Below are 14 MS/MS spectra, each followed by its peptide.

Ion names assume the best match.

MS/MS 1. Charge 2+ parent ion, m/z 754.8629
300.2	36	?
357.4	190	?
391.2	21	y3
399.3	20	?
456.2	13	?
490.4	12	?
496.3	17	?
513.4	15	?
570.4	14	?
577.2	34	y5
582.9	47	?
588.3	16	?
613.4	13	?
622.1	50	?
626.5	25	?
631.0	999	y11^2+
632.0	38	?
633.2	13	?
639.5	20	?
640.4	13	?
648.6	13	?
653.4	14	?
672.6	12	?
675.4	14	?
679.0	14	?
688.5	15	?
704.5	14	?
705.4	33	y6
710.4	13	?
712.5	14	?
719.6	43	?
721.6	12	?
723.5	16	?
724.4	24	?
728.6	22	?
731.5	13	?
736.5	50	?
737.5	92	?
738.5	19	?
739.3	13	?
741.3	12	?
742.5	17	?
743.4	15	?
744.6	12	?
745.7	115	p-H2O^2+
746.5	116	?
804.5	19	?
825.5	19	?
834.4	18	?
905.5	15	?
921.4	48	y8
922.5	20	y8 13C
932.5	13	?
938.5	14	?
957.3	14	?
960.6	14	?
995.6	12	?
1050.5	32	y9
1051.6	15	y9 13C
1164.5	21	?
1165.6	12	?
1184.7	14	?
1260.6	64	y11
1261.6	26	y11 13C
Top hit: TFPLESEQSVTDR
Reliability: 99%
Other contenders: none close
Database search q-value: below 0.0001; Order not shown by the fragments: T1-F2, P3-L4, S6-E7, S9-V10, T11-R13

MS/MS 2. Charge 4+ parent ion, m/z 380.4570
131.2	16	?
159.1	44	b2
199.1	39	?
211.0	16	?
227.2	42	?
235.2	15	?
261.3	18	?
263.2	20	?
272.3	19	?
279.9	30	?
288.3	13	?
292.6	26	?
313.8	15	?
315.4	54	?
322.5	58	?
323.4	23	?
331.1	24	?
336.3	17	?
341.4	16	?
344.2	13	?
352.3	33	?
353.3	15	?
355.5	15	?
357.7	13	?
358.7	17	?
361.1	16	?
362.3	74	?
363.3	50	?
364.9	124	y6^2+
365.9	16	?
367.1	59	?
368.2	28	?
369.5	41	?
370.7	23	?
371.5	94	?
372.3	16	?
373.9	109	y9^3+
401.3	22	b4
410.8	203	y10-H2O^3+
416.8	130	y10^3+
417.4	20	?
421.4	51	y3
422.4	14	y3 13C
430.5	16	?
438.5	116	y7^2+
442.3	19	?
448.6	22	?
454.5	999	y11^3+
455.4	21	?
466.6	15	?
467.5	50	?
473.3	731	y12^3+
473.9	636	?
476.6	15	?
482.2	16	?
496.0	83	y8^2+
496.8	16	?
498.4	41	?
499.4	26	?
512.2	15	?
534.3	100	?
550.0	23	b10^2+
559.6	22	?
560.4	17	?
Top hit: TGLEKDFVAHVFR
Reliability: 99%
Other contenders: none close
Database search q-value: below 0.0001; Order not shown by the fragments: V8-H10, V11-R13

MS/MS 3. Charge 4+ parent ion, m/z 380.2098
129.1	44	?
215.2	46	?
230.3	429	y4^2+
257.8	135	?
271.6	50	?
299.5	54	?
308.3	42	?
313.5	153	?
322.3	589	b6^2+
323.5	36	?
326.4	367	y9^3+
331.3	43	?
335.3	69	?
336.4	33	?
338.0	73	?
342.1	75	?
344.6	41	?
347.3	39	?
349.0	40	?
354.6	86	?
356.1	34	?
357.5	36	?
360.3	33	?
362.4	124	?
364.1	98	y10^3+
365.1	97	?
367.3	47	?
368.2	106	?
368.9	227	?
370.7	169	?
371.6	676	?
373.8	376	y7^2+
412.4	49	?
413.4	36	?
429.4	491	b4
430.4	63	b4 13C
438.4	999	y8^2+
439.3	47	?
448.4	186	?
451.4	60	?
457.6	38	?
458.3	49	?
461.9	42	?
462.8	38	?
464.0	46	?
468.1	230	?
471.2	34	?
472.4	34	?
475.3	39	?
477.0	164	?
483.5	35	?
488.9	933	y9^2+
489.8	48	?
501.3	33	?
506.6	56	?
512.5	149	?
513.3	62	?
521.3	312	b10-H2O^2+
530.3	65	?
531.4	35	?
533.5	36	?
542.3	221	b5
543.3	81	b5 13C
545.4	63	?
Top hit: KDGQITEATDAKLK
Reliability: 99%
Other contenders: none close
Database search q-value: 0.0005; Order not shown by the fragments: K1-Q4, A8-D10, A11-K14

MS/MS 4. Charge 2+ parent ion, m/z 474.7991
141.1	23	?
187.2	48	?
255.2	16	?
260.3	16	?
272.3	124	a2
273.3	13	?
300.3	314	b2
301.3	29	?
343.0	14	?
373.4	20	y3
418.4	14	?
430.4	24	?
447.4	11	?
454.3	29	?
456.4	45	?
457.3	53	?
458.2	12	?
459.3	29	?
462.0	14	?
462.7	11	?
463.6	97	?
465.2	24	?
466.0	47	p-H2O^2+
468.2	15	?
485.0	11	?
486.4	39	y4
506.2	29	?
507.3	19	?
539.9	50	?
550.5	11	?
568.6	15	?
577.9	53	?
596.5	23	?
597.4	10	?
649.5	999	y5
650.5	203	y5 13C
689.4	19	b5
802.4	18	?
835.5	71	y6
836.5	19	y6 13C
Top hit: LWYILLK
Reliability: 99%
Other contenders: none close
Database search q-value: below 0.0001; Order not shown by the fragments: L6-K7

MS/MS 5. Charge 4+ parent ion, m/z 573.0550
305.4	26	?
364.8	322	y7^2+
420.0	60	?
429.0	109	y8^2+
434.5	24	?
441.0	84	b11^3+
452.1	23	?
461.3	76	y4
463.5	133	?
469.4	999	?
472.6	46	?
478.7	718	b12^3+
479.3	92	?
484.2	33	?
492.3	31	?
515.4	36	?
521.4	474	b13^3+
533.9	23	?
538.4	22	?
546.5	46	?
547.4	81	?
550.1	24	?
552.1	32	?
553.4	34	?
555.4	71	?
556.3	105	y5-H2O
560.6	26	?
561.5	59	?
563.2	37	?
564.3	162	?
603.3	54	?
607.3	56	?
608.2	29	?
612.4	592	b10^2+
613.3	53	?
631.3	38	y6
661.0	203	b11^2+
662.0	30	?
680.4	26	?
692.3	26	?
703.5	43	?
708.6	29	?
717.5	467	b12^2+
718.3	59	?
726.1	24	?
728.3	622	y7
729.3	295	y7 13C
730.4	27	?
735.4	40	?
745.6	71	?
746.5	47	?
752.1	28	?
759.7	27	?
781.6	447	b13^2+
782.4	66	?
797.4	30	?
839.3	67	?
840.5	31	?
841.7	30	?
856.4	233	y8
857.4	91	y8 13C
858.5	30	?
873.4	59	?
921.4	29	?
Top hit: EHVETRPLFNPIQPGIEQGK
Reliability: 90%
Other contenders: none close
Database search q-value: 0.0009; Order not shown by the fragments: E1-N10, G15-I16, E17-K20

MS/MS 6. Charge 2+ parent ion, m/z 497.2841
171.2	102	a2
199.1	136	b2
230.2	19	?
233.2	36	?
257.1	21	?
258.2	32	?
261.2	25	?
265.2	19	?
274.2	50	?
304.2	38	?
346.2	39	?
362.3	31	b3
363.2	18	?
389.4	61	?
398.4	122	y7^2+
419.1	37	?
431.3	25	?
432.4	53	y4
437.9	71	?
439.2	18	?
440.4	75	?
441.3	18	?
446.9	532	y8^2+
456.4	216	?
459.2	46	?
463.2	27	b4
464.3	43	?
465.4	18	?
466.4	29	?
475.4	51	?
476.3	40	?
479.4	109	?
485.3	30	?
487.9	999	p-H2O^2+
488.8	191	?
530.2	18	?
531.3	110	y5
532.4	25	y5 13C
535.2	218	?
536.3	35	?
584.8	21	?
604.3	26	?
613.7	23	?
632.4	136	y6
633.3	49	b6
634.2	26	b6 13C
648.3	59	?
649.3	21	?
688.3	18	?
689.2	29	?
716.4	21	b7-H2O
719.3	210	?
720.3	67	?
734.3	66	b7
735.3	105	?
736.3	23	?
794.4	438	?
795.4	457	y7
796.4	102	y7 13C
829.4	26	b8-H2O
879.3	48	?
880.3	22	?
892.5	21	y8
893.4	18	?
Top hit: TPYTVATIK
Reliability: 99%
Other contenders: none close
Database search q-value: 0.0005; Order not shown by the fragments: I8-K9

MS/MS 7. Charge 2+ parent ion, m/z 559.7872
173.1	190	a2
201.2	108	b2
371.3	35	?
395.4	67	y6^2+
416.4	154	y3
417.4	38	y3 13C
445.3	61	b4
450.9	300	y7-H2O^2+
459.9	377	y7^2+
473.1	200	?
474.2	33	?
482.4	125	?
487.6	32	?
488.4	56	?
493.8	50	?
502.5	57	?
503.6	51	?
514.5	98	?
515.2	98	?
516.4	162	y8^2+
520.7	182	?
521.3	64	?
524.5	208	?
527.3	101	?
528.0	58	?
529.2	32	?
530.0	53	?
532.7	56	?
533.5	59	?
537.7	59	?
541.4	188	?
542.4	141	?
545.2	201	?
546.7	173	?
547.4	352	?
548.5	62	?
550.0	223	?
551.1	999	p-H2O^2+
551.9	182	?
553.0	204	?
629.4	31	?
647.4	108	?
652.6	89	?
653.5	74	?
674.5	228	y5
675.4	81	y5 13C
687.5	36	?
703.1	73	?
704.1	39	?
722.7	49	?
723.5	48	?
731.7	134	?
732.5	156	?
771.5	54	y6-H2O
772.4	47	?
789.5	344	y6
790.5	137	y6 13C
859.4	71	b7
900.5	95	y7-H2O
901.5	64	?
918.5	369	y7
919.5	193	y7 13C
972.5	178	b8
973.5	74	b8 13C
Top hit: SLEDEERIK
Reliability: 99%
Other contenders: none close
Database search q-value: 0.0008; Order not shown by the fragments: none

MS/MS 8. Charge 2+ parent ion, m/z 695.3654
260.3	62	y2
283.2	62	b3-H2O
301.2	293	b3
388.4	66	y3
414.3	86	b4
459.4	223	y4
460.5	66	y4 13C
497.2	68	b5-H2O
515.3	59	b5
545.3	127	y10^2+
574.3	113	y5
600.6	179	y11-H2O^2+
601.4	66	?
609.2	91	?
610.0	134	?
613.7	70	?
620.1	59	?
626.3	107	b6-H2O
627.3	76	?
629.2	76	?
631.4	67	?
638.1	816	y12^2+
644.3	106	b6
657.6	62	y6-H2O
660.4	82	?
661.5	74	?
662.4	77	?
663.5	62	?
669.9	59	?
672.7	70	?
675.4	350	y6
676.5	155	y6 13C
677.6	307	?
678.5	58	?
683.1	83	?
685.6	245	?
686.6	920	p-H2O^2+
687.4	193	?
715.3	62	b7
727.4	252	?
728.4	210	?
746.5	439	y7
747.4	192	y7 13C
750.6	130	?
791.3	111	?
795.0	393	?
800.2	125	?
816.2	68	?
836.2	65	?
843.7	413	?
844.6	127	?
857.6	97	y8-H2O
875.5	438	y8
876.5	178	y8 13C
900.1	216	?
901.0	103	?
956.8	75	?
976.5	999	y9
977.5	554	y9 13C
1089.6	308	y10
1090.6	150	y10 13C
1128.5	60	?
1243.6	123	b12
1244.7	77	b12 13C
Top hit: DGQITEATDAKLK
Reliability: 99%
Other contenders: none close
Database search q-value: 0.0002; Order not shown by the fragments: G2-Q3

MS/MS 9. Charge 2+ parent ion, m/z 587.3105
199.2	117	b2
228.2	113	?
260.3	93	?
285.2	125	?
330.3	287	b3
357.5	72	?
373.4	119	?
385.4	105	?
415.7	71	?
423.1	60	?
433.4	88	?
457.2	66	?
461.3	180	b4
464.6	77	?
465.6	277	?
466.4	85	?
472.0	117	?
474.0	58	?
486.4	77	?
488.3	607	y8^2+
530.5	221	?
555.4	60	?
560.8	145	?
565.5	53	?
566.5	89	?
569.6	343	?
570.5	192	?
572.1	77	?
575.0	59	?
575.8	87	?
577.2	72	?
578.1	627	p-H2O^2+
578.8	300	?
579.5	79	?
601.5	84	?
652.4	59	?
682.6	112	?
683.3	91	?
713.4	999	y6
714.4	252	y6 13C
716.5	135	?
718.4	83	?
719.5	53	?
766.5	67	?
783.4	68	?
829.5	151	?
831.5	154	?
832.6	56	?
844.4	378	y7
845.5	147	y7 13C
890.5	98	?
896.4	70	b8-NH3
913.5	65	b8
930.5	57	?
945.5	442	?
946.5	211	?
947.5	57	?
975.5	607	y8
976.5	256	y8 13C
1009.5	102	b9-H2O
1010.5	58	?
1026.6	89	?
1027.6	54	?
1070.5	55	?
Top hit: VVMMPNLQNK
Reliability: 98%
Other contenders: none close
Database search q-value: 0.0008; Order not shown by the fragments: P5-Q8, N9-K10

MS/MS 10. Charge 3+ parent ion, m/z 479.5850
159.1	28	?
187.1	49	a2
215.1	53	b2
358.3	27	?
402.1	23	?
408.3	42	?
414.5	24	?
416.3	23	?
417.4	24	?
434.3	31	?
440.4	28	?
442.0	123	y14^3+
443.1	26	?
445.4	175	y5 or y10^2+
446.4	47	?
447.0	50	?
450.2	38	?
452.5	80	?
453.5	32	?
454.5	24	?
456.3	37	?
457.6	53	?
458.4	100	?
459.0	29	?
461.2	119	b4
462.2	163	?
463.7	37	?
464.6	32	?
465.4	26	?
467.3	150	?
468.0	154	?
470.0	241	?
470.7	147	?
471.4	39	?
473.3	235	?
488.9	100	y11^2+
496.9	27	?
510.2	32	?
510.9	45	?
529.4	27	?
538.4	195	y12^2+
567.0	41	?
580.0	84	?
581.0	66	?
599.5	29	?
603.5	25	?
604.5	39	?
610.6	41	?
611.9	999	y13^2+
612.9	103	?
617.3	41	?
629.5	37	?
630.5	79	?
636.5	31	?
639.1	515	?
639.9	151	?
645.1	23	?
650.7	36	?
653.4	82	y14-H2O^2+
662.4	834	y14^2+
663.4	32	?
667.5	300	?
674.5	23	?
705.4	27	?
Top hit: ITM(ox)VSSGKGDVGAAK
Reliability: 99%
Other contenders: none close
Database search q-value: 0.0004; Order not shown by the fragments: S5-K15

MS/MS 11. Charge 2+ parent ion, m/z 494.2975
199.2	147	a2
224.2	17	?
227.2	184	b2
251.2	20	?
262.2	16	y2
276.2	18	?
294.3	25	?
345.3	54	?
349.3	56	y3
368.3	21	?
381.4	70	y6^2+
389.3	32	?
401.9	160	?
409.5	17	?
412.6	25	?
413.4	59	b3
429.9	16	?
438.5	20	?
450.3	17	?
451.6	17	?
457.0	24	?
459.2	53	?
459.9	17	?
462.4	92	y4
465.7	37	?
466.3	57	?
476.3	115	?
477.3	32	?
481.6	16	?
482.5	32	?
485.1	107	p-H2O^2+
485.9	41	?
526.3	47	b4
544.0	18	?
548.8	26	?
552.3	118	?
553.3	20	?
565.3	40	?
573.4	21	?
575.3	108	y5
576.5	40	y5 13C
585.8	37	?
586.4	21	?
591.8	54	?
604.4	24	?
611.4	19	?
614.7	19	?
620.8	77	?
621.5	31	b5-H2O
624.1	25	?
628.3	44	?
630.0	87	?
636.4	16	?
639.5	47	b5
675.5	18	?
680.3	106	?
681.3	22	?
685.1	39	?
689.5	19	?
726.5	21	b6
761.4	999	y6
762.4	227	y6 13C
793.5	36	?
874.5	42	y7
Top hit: ILWLLSDK
Reliability: 98%
Other contenders: none close
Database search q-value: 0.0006; Order not shown by the fragments: D7-K8

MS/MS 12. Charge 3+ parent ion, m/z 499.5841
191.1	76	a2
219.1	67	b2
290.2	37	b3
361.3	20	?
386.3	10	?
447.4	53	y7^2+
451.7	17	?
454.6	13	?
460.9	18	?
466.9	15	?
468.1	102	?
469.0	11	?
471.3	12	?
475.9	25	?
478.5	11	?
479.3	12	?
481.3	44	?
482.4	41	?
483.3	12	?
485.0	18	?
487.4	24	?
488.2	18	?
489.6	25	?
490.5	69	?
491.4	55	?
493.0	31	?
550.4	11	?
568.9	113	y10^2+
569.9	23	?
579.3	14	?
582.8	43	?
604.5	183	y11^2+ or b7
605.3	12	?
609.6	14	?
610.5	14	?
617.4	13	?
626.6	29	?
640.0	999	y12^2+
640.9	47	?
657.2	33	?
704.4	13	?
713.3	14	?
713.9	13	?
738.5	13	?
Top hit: AFAAGADIKEM(ox)QTK
Reliability: 95%
Other contenders: none close
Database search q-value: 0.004; Order not shown by the fragments: A1-F2, G5-D7, I8-K14

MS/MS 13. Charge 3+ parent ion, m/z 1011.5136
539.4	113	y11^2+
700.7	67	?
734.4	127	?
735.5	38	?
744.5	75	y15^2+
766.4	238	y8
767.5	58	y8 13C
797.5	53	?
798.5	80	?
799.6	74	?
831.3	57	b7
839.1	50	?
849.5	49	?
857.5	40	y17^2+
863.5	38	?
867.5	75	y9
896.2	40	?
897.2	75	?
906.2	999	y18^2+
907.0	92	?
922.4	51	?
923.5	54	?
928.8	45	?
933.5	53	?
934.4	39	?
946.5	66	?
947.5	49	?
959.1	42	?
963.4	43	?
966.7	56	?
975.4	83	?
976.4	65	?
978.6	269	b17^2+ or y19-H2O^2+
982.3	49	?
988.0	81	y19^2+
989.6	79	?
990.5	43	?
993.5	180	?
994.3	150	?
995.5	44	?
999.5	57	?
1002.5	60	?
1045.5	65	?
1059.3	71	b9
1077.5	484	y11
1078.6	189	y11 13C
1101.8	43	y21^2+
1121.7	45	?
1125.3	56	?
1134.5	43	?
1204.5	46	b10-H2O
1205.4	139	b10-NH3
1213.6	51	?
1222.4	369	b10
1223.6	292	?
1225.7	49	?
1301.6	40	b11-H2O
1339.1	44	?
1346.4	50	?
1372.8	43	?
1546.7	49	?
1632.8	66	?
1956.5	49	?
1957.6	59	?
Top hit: VNEPFDENNYPPESPLLPLTPGGPPLTK
Reliability: 90%
Other contenders: none close
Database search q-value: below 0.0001; Order not shown by the fragments: V1-E7, P12-E13, S14-L17, P18-L19, P21-K28

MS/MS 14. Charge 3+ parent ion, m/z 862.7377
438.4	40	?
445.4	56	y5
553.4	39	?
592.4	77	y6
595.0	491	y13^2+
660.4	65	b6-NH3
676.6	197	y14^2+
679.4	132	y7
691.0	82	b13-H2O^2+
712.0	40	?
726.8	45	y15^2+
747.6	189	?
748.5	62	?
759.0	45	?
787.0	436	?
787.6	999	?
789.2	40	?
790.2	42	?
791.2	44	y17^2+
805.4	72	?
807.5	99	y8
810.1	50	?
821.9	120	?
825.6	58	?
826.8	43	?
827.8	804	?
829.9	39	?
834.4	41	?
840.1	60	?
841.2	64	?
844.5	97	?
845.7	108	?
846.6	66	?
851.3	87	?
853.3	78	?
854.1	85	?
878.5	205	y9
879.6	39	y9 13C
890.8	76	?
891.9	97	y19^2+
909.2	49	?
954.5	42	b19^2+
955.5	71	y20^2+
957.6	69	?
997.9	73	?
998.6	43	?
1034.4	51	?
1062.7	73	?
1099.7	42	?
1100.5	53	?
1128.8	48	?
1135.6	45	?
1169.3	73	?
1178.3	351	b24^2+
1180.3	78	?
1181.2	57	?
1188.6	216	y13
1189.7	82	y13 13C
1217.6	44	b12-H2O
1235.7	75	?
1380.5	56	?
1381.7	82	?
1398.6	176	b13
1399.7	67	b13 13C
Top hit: VNSDNFQSNGATYPGGVAQSFGGVGR
Reliability: 90%
Other contenders: none close
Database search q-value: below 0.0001; Order not shown by the fragments: V1-F6, S8-N9, G10-A11, P14-V17, G22-V24, G25-R26

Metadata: Taxonomy: Magallana gigas. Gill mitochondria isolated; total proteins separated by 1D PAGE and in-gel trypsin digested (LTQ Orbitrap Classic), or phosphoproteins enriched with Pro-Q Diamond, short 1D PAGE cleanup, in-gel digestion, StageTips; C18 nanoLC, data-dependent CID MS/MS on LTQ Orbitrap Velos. Recorded for this sample: material: gill mitochondria; extract: phosphoprotein-enriched mitochondrial proteins. Digestion enzyme: trypsin. Expect fragment mass errors of up to 0.5 m/z.